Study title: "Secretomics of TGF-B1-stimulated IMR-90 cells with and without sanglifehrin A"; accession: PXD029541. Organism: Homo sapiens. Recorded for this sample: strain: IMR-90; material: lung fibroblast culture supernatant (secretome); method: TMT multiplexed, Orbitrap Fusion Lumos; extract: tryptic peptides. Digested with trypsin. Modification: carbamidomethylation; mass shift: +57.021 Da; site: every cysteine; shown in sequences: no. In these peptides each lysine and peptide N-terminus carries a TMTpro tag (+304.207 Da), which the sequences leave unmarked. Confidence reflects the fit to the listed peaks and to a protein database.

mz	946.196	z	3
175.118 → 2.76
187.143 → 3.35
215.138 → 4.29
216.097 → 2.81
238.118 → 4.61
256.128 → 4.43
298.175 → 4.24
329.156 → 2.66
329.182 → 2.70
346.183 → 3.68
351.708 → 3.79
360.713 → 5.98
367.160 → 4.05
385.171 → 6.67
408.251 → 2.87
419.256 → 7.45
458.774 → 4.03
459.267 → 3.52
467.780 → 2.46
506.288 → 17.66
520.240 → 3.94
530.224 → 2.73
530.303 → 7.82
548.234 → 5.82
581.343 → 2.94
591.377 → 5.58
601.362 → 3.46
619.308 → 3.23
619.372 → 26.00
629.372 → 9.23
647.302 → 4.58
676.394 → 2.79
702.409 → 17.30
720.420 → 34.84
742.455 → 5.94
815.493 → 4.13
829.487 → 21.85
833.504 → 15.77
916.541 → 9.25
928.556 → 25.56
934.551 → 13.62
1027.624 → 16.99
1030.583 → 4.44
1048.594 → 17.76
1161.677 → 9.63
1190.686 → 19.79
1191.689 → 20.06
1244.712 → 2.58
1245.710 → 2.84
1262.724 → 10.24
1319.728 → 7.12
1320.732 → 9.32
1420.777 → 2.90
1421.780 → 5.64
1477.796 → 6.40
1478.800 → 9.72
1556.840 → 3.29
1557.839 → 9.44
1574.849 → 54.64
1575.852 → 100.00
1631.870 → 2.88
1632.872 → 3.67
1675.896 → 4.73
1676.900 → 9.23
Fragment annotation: y1 +R (175.12), y3 +NG (346.18), y4 +L (459.27), y5 +A (530.30), y6 +V (629.37), y7 +I (742.46), y8 +S (829.49), y9 +V (928.56), y10 +V (1027.62), y11 +Y (1190.69), y12 +E (1319.73), y13 +T (1420.78), y14 +G (1477.80), y15 +P (1574.85), y16 +T (1675.90), b1 +N (419.26), b2 +S (506.29), b3 +I (619.37), b4 +T (720.42), b5 +L (833.50), b6 +T (934.55), b7 +N (1048.59), b8 +L (1161.68), b9 +T (1262.72), y3-NH3 (329.16), y15-H2O (1556.84), b3-H2O (601.36), b4-H2O (702.41), b5-H2O (815.49), b6-H2O (916.54), b7-H2O (1030.58), b9-H2O (1244.71), a3 (591.38), internal IT-CO (187.14), internal IT (215.14), internal TN (216.10), internal TPG-H2O (238.12), internal TPG (256.13), internal LTN (329.18), internal PGTE (385.17), internal PGTEY (548.23), internal PGTEYV (647.30), y11 iso1 (1191.69), b9-H2O iso1 (1245.71), y12 iso1 (1320.73), y14 iso1 (1478.80), y15 iso1 (1575.85), y16 iso1 (1676.90)
Plausible peptides:
- NSITLTNLTPGTEYVVSIVALNGR (99%)
Formula: C119[13C]7H211N31[15N]2O40 | Calculated monoisotopic mass: 2835.5667 Da | Source protein: Fibronectin (FN1, P02751) | Protein positions: 1502-1525 | Species: Homo sapiens | Order not shown by the fragments: N22-G23